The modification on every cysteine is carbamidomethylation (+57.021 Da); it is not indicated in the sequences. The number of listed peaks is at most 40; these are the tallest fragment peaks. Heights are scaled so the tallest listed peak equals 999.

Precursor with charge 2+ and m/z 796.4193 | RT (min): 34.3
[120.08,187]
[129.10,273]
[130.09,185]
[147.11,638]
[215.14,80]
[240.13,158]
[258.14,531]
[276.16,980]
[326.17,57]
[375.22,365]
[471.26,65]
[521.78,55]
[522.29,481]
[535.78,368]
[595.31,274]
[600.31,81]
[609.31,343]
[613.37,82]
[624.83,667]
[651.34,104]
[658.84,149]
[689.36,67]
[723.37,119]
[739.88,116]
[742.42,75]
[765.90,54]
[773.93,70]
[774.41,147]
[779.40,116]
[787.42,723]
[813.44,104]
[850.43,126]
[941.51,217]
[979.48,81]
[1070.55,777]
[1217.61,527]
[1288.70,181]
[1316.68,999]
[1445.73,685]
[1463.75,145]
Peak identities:
immonium F 120.08
y1-H2O 129.10
y1-NH3 130.09
y1 147.11
b2 215.14
y2-H2O 258.14
y2 276.16
b3-H2O 326.17
y3 375.22
b8 2+ 471.26
y4 522.29
b9 2+ 535.78
b10-H2O 2+ 600.31
b10 2+ 609.31
b5 613.37
y10 2+ 624.83
y5 651.34
b11 2+ 658.84
y11 2+ 689.36
b12 2+ 723.37
y12 2+ 739.88
b6 742.42
y6 779.40
prec-H2O 2+ 787.42
b7 813.44
y7 850.43
b8 941.51
y8 979.48
b9 1070.55
b10 1217.61
a11 1288.70
b11 1316.68
b12 1445.73
Proposed sequence: LTELREAQEFVEK
Match confidence: near certain, 99%
Other candidates: none
Mods: none
Calculated mass: 1590.8253 Da
Error: -0.8 ppm
Explained intensity: 92%
Cleavages seen: 11 of 12
Neutral mass: 1590.824 Da
Residues the ladder does not order: L4-R5

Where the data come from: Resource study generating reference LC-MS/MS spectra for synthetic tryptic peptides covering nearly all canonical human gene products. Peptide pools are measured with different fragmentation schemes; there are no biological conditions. Experimental condition: run type: standard. How were the ions fragmented? By HCD. These are synthetic peptides, not a digest.